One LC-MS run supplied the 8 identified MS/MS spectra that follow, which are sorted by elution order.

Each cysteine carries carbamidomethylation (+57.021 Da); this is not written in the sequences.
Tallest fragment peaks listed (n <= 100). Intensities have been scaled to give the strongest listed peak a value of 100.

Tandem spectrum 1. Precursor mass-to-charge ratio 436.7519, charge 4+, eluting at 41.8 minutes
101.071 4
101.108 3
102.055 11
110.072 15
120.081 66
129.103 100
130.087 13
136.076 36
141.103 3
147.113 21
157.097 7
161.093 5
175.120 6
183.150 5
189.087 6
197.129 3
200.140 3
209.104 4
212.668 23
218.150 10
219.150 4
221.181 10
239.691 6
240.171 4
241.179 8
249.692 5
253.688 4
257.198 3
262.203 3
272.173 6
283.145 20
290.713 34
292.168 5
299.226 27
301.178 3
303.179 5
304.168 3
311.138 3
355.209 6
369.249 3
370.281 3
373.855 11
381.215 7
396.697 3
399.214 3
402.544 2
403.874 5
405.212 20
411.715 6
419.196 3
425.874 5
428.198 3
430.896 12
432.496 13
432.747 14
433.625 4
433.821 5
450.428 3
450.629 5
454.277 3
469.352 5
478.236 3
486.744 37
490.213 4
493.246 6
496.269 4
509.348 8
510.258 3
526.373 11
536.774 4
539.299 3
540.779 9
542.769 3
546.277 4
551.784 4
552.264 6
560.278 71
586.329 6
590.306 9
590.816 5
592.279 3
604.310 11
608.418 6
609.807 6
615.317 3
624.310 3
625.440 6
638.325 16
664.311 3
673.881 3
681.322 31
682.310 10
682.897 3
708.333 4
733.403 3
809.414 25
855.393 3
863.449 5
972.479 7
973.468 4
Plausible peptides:
  KKIVGVFYKGNEYAK	very high, 99%
PTMs: none | Monoisotopic mass: 1742.9719 Da | Mass error: +3.8 ppm
Peak labels:
147.11	y(1)
218.15	y(2)
381.22	y(3)
510.26	y(4)
681.32	y(6)
809.41	y(7)
405.21	y(7)++
972.48	y(8)
486.74	y(8)++
560.28	y(9)++
373.86	y(9)+++
609.81	y(10)++
638.33	y(11)++
539.30	y(14)+++
257.20	b(2)
129.10	b(2)++
370.28	b(3)
469.35	b(4)
526.37	b(5)
625.44	b(6)
130.09	y(1)-NH3
200.14	y(2)-H2O
396.70	y(7)-NH3++
478.24	y(8)-NH3++
240.17	b(2)-NH3
509.35	b(5)-NH3
608.42	b(6)-NH3
673.88	b(12)-NH3++
101.11	a(1)
432.50	parent-NH3++++
157.10	int. VG
283.15	int. FY-CO
292.17	int. YK
304.17	int. GVF
311.14	int. FY
369.25	int. IVGV
102.06	imm E
120.08	imm F
136.08	imm Y
432.75	parent-NH3++++ iso1

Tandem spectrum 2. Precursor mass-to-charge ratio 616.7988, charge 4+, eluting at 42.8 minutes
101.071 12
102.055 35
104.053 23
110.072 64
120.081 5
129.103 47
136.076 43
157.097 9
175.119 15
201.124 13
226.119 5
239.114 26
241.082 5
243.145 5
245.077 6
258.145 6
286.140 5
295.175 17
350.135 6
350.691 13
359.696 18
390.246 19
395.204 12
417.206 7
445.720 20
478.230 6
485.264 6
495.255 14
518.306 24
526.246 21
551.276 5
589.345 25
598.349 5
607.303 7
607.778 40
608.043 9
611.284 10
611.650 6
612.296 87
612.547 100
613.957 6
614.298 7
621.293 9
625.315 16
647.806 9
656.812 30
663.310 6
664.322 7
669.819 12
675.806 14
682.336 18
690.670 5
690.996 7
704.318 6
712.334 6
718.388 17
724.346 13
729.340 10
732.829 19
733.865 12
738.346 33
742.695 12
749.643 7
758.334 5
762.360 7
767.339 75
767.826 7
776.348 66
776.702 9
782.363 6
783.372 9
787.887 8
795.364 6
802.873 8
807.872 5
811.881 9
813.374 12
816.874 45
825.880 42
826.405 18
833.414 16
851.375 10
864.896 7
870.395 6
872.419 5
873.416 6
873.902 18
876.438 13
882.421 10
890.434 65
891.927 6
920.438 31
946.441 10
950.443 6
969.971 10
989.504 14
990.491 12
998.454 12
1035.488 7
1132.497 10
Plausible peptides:
  HTGVMVGMGQKDAYVGDEAQSKR	very high, 99%
PTMs: none | Monoisotopic mass: 2463.1635 Da | Mass error: +1.1 ppm
Peak labels:
175.12	y(1)
390.25	y(3)
518.31	y(4)
589.35	y(5)
295.18	y(5)++
718.39	y(6)
359.70	y(6)++
833.41	y(7)
417.21	y(7)++
890.43	y(8)
445.72	y(8)++
989.50	y(9)
495.26	y(9)++
669.82	y(12)++
733.87	y(13)++
826.41	y(15)++
551.28	y(15)+++
891.93	y(16)++
920.44	y(17)++
613.96	y(17)+++
969.97	y(18)++
1035.49	y(19)++
690.67	y(19)+++
742.70	y(21)+++
239.11	b(2)
395.20	b(4)
526.25	b(5)
625.32	b(6)
682.34	b(7)
813.37	b(8)
870.40	b(9)
998.45	b(10)
621.29	b(12)++
656.81	b(13)++
738.35	b(14)++
873.90	b(17)++
350.69	y(6)-H2O++
872.42	y(8)-H2O
607.30	b(6)-H2O
664.32	b(7)-H2O
795.36	b(8)-H2O
647.81	b(13)-H2O++
729.34	b(14)-H2O++
807.87	b(16)-NH3++
864.90	b(17)-H2O++
612.55	parent-NH3++++
129.10	int. GV-CO
157.10	int. GV
245.08	int. DE
258.15	int. TGV
350.14	int. DAY
478.23	int. KDAY
101.07	imm Q
102.06	imm E
104.05	imm M
110.07	imm H
136.08	imm Y

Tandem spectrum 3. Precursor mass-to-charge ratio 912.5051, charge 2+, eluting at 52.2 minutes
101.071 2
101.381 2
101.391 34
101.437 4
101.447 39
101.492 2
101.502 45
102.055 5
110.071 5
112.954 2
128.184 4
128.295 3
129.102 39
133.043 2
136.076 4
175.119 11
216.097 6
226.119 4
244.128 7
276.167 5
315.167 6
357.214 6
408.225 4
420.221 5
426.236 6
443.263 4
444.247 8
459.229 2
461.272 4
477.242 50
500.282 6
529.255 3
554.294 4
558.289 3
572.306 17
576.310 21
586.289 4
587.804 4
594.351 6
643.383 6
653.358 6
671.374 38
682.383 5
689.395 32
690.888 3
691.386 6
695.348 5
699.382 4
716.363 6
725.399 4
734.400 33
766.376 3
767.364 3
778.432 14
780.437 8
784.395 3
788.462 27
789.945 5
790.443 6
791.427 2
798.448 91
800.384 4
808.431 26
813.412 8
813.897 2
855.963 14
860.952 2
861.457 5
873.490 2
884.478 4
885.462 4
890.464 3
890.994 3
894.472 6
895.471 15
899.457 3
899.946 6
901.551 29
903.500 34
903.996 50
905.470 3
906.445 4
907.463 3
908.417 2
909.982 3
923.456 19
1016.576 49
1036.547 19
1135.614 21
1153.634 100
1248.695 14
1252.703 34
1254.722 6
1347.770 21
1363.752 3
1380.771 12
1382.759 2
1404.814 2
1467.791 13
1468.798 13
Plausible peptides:
  IDKSQVHEVVLVGGSTR	very high, 99%
PTMs: none | Monoisotopic mass: 1822.9901 Da | Mass error: +3.0 ppm
Peak labels:
175.12	y(1)
276.17	y(2)
420.22	y(4)
477.24	y(5)
576.31	y(6)
689.40	y(7)
788.46	y(8)
1016.58	y(10)
1153.63	y(11)
1252.70	y(12)
1380.77	y(13)
690.89	y(13)++
1467.79	y(14)
734.40	y(14)++
798.45	y(15)++
855.96	y(16)++
357.21	b(3)
444.25	b(4)
572.31	b(5)
671.37	b(6)
808.43	b(7)
1036.55	b(9)
1135.61	b(10)
1248.70	b(11)
1347.77	b(12)
459.23	y(5)-H2O
500.28	y(10)-NH3++
725.40	y(14)-H2O++
426.24	b(4)-H2O
554.29	b(5)-H2O
653.36	b(6)-H2O
643.38	a(6)
780.44	a(7)
903.50	parent-H2O++
904.00	parent-NH3++
216.10	int. SQ
244.13	int. DK
315.17	int. SQV
443.26	int. KSQV
101.07	imm Q
102.06	imm E
110.07	imm H
1468.80	y(14) iso1

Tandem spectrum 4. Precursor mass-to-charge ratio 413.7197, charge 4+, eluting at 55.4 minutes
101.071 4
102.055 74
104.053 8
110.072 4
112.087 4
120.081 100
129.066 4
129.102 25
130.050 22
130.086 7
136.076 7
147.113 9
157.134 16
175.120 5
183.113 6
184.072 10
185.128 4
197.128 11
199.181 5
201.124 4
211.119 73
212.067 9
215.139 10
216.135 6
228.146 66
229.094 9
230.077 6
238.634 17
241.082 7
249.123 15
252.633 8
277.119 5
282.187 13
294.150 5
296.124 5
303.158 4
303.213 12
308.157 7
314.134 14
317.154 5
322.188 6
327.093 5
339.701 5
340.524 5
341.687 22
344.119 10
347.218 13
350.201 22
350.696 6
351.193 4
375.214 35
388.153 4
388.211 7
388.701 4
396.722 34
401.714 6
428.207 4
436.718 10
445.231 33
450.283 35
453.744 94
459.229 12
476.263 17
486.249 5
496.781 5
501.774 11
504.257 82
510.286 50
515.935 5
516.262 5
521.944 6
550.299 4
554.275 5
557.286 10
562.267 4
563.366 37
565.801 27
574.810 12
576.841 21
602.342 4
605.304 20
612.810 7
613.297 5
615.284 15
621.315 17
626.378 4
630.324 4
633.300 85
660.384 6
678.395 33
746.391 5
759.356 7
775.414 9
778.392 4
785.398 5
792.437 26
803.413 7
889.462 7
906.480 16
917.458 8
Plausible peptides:
  ARFEELNNDLFRK	very high, 99%
PTMs: none | Monoisotopic mass: 1650.8478 Da | Mass error: +1.1 ppm
Peak labels:
147.11	y(1)
303.21	y(2)
450.28	y(3)
563.37	y(4)
282.19	y(4)++
678.40	y(5)
339.70	y(5)++
792.44	y(6)
396.72	y(6)++
906.48	y(7)
453.74	y(7)++
510.29	y(8)++
340.52	y(8)+++
574.81	y(9)++
228.15	b(2)
375.21	b(3)
504.26	b(4)
252.63	b(4)++
633.30	b(5)
317.15	b(5)++
746.39	b(6)
129.10	y(1)-H2O
130.09	y(1)-NH3
660.38	y(5)-H2O
775.41	y(6)-NH3
388.21	y(6)-NH3++
889.46	y(7)-NH3
445.23	y(7)-NH3++
501.77	y(8)-NH3++
565.80	y(9)-H2O++
630.32	y(10)-H2O++
211.12	b(2)-NH3
486.25	b(4)-H2O
615.28	b(5)-H2O
347.22	a(3)
476.26	a(4)
605.30	a(5)
229.09	int. NN
230.08	int. ND
249.12	int. FE-CO
277.12	int. FE
344.12	int. NND
102.06	imm E
112.09	imm R-NH3
120.08	imm F

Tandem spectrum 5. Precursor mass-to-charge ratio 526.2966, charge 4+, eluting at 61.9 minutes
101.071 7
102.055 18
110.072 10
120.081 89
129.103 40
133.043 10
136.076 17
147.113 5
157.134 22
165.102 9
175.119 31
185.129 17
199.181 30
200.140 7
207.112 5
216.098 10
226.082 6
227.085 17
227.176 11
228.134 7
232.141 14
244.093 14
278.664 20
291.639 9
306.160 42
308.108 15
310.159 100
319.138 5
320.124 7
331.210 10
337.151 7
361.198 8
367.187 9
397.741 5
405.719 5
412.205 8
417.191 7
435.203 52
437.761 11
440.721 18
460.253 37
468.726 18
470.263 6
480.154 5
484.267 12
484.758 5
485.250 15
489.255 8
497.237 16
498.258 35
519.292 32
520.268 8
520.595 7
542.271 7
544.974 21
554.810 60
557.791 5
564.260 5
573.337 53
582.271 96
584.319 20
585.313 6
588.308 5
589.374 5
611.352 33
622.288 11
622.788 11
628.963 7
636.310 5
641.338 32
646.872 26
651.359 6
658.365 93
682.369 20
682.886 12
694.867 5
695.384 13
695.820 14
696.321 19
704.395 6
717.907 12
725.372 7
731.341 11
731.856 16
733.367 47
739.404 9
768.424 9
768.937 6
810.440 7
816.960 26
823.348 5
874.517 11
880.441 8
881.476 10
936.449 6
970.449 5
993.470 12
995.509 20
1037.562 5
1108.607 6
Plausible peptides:
  IINEPTAAAIAYGLDKKASR	very high, 99%
PTMs: none | Monoisotopic mass: 2101.1532 Da | Mass error: +2.0 ppm
Peak labels:
175.12	y(1)
589.37	y(5)
874.52	y(8)
437.76	y(8)++
519.29	y(9)++
1108.61	y(10)
554.81	y(10)++
611.35	y(11)++
646.87	y(12)++
717.91	y(14)++
768.42	y(15)++
816.96	y(16)++
544.97	y(16)+++
227.18	b(2)
470.26	b(4)
739.40	b(7)
810.44	b(8)
881.48	b(9)
199.18	a(2)
102.06	imm E
136.08	imm Y

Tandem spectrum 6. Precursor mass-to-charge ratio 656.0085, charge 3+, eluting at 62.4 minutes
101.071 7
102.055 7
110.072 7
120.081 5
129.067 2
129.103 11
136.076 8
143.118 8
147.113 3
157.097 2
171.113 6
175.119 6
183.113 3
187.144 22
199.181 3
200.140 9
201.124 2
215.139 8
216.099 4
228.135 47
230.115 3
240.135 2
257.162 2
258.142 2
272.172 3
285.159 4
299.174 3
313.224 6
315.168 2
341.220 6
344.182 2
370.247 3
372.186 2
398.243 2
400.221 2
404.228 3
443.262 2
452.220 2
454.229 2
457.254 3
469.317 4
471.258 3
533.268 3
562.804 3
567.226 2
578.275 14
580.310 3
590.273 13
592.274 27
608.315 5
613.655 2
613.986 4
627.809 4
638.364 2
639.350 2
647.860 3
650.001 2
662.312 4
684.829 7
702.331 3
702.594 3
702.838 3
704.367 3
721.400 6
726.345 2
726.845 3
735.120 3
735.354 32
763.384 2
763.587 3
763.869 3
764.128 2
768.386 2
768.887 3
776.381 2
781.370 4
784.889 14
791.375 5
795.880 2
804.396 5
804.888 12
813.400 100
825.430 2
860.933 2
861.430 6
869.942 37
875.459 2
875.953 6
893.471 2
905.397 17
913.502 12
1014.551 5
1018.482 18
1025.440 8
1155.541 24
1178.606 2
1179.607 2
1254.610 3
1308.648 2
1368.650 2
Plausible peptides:
  GGILGVTNVHLNEEETQR	very high, 99%
PTMs: none | Monoisotopic mass: 1964.9916 Da | Mass error: +6.2 ppm
Peak labels:
175.12	y(1)
404.23	y(3)
533.27	y(4)
662.31	y(5)
905.40	y(7)
1018.48	y(8)
1155.54	y(9)
578.28	y(9)++
1254.61	y(10)
627.81	y(10)++
1368.65	y(11)
684.83	y(11)++
735.35	y(12)++
784.89	y(13)++
813.40	y(14)++
869.94	y(15)++
228.14	b(3)
341.22	b(4)
398.24	b(5)
726.35	y(12)-H2O++
726.85	y(12)-NH3++
776.38	y(13)-NH3++
804.40	y(14)-H2O++
804.89	y(14)-NH3++
860.93	y(15)-H2O++
861.43	y(15)-NH3++
200.14	a(3)
313.22	a(4)
370.25	a(5)
650.00	parent-H2O+++
129.10	int. GV-CO
143.12	int. GI-CO
157.10	int. GV
171.11	int. GI
183.11	int. VT-H2O
201.12	int. VT
216.10	int. TN
230.12	int. TQ
315.17	int. VTN
372.19	int. GVTN
101.07	imm Q
102.06	imm E
110.07	imm H

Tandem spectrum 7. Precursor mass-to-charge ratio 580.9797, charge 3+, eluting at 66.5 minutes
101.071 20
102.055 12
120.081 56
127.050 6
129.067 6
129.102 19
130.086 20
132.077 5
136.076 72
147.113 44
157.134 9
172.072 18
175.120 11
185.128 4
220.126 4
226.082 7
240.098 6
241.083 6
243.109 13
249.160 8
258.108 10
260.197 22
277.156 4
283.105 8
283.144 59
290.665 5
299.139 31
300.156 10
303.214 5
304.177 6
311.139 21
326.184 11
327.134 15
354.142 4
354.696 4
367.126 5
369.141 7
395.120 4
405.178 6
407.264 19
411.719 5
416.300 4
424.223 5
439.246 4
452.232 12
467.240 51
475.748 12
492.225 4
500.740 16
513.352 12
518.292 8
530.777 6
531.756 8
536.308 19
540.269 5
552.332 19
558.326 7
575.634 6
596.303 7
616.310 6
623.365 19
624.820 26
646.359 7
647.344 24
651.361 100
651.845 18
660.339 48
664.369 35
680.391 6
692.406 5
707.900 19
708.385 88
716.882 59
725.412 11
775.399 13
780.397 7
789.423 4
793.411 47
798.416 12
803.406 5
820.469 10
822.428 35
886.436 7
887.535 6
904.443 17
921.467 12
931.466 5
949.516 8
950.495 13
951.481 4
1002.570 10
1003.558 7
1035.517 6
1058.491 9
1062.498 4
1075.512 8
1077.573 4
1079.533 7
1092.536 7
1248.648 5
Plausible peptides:
  YYIGEIDSSTVPLKR	very high, 99%
PTMs: none | Monoisotopic mass: 1739.9094 Da | Mass error: +4.5 ppm
Peak labels:
175.12	y(1)
303.21	y(2)
416.30	y(3)
513.35	y(4)
887.54	y(8)
1002.57	y(9)
558.33	y(10)++
651.36	y(12)++
707.90	y(13)++
789.42	y(14)++
327.13	b(2)
775.40	b(14)-NH3++
299.14	a(2)
102.06	imm E
136.08	imm Y
Likely co-fragmented peptide: RFYLAGNQEQEFLK (3+), giving y(1) 147.11, y(2) 260.20, b(2) 304.18, y(3) 407.26, b(3) 467.24, y(4) 536.31, y(5) 664.37, b(6) 708.39, y(6) 793.41, b(7) 822.43, y(7) 921.47, y(8) 1035.52, b(9) 1079.53, y(9) 1092.54

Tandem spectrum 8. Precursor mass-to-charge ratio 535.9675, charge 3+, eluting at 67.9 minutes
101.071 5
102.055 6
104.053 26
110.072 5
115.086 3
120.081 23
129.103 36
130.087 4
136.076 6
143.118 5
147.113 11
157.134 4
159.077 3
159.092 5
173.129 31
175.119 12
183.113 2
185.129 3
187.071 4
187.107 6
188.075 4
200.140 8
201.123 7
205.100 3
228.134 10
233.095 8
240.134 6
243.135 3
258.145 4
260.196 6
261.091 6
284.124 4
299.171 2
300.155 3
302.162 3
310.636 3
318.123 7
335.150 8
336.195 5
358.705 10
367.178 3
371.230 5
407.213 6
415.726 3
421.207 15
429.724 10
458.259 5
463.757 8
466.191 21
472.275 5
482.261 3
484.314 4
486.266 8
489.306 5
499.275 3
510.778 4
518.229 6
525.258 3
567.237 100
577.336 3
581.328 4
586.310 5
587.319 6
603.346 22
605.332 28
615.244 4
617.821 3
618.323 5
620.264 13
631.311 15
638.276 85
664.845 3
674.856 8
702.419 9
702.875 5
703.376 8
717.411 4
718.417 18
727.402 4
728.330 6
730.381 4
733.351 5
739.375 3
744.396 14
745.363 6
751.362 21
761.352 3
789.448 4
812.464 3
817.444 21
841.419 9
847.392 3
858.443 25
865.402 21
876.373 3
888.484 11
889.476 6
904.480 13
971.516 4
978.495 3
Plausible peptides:
  KSELFLADVNTQLK	very high, 98%
PTMs: none | Monoisotopic mass: 1604.8774 Da | Mass error: +2.1 ppm
Peak labels:
147.11	y(1)
260.20	y(2)
489.31	y(4)
603.35	y(5)
702.42	y(6)
817.44	y(7)
888.48	y(8)
458.26	b(4)
605.33	b(5)
718.42	b(6)
789.45	b(7)
904.48	b(8)
129.10	y(1)-H2O
130.09	y(1)-NH3
371.23	y(3)-NH3
472.28	y(4)-NH3
587.32	b(5)-H2O
664.85	b(12)-H2O++
577.34	a(5)
300.16	int. LAD
101.07	imm Q
102.06	imm E
120.08	imm F
Likely co-fragmented peptide: MEKELINLATMCR (3+), giving y(1) 175.12, b(2) 261.09, y(2) 335.15, y(3) 466.19, b(4) 518.23, y(4) 567.24, b(5) 631.31, y(5) 638.28, b(6) 744.40, y(6) 751.36, b(7) 858.44, y(7) 865.40, y(8) 978.50

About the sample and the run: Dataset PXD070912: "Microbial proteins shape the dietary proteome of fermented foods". Metaproteomic survey of 17 fermented foods, each analysed in triplicate, to measure how much microbial protein contributes to the food proteome. This subset holds three tempeh runs. Experimental condition: material: tempeh; extract: SDS lysate, S-Trap tryptic peptides. Digestion of the proteins employed trypsin. How were the spectra acquired? On Orbitrap Exploris 480, using HCD.